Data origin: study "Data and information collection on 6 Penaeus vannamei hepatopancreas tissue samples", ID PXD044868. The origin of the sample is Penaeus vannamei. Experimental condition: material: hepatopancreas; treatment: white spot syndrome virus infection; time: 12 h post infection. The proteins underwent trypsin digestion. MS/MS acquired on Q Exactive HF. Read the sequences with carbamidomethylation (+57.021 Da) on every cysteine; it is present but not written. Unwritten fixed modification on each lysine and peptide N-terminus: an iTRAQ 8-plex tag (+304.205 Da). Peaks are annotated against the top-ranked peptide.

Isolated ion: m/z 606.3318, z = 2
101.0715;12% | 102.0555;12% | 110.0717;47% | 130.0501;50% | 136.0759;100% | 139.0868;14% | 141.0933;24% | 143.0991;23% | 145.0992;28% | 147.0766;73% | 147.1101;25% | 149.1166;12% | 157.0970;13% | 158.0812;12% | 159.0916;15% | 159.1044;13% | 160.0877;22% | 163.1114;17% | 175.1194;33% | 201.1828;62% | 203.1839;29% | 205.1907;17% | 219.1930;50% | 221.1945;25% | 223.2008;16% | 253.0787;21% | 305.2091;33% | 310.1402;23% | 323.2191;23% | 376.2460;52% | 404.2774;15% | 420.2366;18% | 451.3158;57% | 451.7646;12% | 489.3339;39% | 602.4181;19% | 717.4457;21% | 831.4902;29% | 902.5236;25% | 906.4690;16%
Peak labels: [(147.0766, "y_1"), (310.1402, "y_2"), (376.2460, "b_1"), (489.3339, "b_2"), (602.4181, "b_3"), (717.4457, "b_4"), (831.4902, "b_5"), (902.5236, "b_6"), (130.0501, "y_1-17"), (101.0715, "imm Q"), (136.0759, "imm Y")]
Rank 1: ALIDNAYQ, 0.99
Modified residues: only the fixed ones
Monoisotopic mass: 1210.6501 Da
Intensity explained: 39%
Backbone bonds with an ion: 7 of 7
Precursor neutral mass: 1210.649 Da
Order taken from the database: none